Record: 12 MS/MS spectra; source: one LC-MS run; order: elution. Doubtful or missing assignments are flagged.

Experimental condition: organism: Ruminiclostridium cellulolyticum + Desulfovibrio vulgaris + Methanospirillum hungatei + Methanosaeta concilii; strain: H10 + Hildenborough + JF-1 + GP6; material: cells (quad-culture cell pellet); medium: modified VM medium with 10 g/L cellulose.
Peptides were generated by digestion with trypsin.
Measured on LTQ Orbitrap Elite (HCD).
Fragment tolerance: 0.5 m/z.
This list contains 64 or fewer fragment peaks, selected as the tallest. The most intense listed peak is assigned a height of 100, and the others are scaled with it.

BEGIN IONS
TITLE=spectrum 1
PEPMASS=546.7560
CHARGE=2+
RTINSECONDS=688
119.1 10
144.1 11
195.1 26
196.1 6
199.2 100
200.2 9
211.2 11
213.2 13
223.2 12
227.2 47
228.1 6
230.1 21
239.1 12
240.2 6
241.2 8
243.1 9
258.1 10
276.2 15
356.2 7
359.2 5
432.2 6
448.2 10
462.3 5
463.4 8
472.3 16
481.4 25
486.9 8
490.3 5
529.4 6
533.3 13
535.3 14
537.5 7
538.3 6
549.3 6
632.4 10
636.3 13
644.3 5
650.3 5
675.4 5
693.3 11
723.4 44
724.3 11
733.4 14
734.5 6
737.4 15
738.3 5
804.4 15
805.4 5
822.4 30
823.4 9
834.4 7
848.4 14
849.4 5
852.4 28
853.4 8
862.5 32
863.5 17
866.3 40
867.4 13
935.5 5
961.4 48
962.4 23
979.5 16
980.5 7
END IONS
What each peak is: nothing assigned
First choice: not identified

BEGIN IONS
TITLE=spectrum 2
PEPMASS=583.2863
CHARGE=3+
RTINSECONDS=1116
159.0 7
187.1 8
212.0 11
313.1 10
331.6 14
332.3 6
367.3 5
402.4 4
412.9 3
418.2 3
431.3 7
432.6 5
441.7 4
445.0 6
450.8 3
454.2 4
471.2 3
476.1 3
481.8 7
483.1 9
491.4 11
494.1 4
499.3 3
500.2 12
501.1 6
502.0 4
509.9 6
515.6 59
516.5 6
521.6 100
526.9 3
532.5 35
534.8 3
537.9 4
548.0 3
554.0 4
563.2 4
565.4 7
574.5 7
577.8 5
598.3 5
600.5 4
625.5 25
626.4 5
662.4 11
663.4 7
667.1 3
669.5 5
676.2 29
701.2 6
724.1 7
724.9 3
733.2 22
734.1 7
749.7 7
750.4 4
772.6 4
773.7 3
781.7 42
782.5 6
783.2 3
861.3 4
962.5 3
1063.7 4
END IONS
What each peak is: nothing assigned
First choice: unknown

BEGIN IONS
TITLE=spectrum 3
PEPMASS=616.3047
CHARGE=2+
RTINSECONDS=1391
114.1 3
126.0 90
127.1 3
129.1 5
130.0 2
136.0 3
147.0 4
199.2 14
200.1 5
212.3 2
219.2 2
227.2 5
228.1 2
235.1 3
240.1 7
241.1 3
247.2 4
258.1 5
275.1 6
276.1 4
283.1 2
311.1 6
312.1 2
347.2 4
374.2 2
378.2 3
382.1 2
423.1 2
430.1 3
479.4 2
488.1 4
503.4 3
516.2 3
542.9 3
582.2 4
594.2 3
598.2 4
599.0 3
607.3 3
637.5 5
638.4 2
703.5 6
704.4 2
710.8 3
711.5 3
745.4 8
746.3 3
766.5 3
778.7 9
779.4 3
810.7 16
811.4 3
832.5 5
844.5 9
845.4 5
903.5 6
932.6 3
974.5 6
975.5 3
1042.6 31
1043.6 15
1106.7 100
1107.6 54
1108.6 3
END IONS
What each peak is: nothing assigned
First choice: no peptide assigned

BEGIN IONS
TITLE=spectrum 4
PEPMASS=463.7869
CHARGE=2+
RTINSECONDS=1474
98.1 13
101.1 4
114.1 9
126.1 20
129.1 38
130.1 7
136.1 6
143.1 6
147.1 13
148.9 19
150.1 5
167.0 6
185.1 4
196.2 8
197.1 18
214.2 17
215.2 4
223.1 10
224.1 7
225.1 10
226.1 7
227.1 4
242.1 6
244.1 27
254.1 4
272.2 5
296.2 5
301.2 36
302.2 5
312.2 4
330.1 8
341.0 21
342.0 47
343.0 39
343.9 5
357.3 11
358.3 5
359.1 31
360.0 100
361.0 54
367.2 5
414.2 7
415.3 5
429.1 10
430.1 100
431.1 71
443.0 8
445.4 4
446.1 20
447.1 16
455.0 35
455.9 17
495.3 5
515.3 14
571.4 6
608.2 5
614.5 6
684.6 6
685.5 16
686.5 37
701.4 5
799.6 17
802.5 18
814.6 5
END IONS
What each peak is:
m/z 101.1: a1
m/z 129.1: y1-H2O
m/z 147.1: y1
m/z 214.2: a2
m/z 225.1: b2-NH3
m/z 242.1: b2
m/z 296.2: b3-NH3
m/z 301.2: y3
m/z 414.2: y4
m/z 455.0: prec-H2O^2
m/z 495.3: b5-H2O
m/z 515.3: y5
m/z 614.5: y6
m/z 685.5: y7
First choice: QIAVTLPGK
Estimated confidence: 85%
Alternative assignments: QIAVTLGPK (confidence 5%)
Mass error: -0.5 ppm
Protein: DNA-directed RNA polymerase subunit beta (rpoB, Q727C7)
Residues: 982-990
Order not fixed by the main ion series: Q1-I2, P7-G8

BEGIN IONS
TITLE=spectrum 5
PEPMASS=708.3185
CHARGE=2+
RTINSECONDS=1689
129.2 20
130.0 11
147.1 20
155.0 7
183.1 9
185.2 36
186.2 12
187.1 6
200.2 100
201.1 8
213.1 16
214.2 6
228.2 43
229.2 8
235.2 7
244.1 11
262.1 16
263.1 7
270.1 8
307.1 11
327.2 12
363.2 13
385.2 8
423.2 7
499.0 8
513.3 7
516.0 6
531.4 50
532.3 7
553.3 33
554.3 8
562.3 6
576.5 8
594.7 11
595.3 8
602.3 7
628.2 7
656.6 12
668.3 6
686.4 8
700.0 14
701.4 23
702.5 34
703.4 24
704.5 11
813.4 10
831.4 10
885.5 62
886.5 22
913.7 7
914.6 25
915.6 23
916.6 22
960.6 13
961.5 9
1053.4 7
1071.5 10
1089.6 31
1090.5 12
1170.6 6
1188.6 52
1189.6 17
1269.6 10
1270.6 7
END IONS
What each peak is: nothing assigned
First choice: unidentified

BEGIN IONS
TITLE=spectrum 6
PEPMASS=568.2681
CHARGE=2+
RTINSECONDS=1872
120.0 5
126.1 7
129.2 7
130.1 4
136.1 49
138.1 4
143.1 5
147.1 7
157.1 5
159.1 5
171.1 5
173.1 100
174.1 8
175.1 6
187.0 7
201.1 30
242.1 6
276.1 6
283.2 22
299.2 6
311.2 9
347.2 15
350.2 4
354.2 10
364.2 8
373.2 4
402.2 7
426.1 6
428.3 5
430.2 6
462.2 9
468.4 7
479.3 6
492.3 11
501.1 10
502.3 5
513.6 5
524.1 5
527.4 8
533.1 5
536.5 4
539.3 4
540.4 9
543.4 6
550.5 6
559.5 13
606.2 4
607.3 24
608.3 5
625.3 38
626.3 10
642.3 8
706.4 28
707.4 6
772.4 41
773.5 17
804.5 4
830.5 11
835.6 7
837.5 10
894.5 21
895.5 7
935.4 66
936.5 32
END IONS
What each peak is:
m/z 120.0: immonium F
m/z 129.2: y1-H2O
m/z 136.1: immonium Y
m/z 147.1: y1
m/z 173.1: a2
m/z 201.1: b2
m/z 276.1: y2
m/z 347.2: y3
m/z 364.2: b3
m/z 462.2: y4
m/z 468.4: y7^2
m/z 559.5: prec-H2O^2
m/z 607.3: y5-H2O
m/z 625.3: y5
m/z 626.3: y5 M+1
m/z 772.4: y6
m/z 773.5: y6 M+1
m/z 935.4: y7
m/z 936.5: y7 M+1
First choice: SLYFYDAEK
Estimated confidence: 98%
Mass error: -1.5 ppm
Order not fixed by the main ion series: S1-L2

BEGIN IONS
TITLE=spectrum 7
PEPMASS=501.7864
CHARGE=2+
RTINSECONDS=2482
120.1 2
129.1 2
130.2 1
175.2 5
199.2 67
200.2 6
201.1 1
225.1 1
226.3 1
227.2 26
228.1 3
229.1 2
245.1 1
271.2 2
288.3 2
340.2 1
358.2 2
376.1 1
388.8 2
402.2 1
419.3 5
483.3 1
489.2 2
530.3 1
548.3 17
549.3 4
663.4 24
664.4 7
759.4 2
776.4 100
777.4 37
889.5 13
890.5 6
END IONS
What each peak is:
m/z 175.2: y1
m/z 199.2: a2
m/z 227.2: b2
m/z 288.3: y2
m/z 419.3: y3
m/z 548.3: y4
m/z 549.3: y4 M+1
m/z 663.4: y5
m/z 664.4: y5 M+1
m/z 776.4: y6
m/z 777.4: y6 M+1
m/z 889.5: y7
m/z 890.5: y7 M+1
First choice: IILDEMLR
Estimated confidence: 99%
Mass error: +0.3 ppm
Protein: Penicillin-binding protein 1A (Ccel_2876, B8I870)
Residues: 258-265
Order not fixed by the main ion series: none

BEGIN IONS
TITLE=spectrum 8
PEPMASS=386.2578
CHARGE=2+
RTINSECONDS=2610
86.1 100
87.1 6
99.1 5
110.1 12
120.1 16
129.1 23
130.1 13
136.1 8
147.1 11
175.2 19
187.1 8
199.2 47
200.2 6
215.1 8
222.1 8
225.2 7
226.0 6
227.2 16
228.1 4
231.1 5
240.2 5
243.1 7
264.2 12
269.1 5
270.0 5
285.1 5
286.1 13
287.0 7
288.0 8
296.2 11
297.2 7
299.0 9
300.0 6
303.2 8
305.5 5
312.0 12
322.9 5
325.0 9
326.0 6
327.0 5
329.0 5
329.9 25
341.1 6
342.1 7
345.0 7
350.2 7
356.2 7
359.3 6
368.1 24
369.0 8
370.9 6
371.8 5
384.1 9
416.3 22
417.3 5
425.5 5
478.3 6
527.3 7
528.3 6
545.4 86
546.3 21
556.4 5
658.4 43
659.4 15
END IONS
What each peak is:
m/z 129.1: y1-H2O
m/z 147.1: y1
m/z 187.1: y2-NH3
m/z 199.2: a2
m/z 227.2: b2
m/z 329.9: y6^2
m/z 545.4: y5
m/z 546.3: y5 M+1
m/z 658.4: y6
m/z 659.4: y6 M+1
First choice: LLVNKGK
Estimated confidence: 20%
Alternative assignments: LIVTGLR (confidence 15%); LLVTGLR (confidence 15%); ILGVTIR (confidence 10%); something unlisted (confidence 40%)

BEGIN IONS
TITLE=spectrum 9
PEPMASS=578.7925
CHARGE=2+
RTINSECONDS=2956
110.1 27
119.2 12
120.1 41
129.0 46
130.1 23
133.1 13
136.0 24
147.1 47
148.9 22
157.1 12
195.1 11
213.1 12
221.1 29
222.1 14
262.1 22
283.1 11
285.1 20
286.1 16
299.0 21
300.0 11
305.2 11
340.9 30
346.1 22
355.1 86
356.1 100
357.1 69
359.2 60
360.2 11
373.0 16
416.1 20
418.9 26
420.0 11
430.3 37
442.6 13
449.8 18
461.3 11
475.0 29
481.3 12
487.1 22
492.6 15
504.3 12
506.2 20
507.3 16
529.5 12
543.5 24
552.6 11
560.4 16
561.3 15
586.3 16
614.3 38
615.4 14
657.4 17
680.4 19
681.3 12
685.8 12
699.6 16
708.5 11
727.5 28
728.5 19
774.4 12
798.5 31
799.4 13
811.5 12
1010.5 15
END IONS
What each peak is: nothing assigned
First choice: no reliable match

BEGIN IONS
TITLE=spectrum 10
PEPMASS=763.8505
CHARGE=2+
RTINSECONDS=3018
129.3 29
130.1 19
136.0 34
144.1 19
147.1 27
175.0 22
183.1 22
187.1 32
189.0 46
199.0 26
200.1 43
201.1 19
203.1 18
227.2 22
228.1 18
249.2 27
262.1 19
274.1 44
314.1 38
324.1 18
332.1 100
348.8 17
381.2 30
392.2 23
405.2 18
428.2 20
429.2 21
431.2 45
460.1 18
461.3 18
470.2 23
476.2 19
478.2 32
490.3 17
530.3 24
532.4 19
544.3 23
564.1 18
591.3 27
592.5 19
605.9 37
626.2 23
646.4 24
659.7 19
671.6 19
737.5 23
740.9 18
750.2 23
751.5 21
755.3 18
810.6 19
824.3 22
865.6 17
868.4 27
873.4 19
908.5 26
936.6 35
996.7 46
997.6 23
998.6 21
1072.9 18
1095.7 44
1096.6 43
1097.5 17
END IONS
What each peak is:
m/z 147.1: y1
m/z 175.0: a2
m/z 203.1: b2
m/z 274.1: b3
m/z 405.2: b4
m/z 532.4: y5
m/z 591.3: b5
m/z 865.6: y8
m/z 936.6: y9
First choice: SDAMWAAFDAVTNK
Estimated confidence: 90%
Mass error: -0.4 ppm
Protein: Extracellular solute-binding protein family 1 (Ccel_0948, B8I951)
Residues: 431-444
Order not fixed by the main ion series: S1-D2, A7-D9, A10-N13

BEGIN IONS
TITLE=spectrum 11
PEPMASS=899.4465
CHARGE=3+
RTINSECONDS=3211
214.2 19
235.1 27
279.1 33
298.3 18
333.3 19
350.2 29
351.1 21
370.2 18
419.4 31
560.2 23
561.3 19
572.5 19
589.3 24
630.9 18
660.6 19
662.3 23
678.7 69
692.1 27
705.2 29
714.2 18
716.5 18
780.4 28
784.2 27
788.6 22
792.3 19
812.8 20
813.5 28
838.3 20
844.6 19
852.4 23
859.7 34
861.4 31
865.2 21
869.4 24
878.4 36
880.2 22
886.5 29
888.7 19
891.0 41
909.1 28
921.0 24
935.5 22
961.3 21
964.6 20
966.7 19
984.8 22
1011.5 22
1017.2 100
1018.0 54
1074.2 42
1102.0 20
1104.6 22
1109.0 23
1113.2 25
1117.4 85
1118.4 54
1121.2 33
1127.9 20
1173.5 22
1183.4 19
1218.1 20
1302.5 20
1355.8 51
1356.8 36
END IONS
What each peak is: nothing assigned
First choice: no reliable match

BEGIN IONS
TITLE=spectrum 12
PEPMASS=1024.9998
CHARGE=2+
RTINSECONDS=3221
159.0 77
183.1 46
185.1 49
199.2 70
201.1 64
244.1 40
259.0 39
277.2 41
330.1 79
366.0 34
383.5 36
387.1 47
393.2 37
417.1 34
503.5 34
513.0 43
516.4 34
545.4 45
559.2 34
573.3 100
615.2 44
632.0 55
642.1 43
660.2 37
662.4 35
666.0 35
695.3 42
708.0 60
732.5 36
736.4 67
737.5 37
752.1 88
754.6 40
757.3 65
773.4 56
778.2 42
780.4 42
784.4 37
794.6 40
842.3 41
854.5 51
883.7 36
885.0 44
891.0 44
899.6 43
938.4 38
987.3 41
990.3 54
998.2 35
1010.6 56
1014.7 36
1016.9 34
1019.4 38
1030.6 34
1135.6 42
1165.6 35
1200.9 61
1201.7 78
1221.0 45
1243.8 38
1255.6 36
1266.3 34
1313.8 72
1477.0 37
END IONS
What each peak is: nothing assigned
First choice: no reliable match